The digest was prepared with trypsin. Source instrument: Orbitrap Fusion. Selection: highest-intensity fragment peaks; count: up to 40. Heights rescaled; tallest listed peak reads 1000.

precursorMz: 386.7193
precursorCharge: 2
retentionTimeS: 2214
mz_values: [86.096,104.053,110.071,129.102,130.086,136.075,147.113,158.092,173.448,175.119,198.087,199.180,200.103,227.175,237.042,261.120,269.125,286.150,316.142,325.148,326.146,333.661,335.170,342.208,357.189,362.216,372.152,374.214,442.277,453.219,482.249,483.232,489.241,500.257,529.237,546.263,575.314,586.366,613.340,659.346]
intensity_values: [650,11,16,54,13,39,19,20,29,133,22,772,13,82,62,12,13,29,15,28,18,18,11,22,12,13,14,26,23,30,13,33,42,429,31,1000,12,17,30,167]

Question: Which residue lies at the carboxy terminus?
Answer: R (arginine).

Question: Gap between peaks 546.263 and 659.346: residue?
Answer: For a gap of 113.083, the match is leucine or isoleucine (L/I), with residue mass 113.084.

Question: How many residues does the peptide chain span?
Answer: The peptide has 8 residues.

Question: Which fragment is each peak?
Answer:
546.263 y6
199.180 a2
86.096 L/I immonium
659.346 y7
175.119 y1
227.175 b2
489.241 y5
529.237 y6-NH3
158.092 y1-NH3

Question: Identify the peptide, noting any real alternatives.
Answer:
1. LLGEAGGR | high, 98%

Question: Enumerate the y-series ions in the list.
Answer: y1, y5, y6 and y7.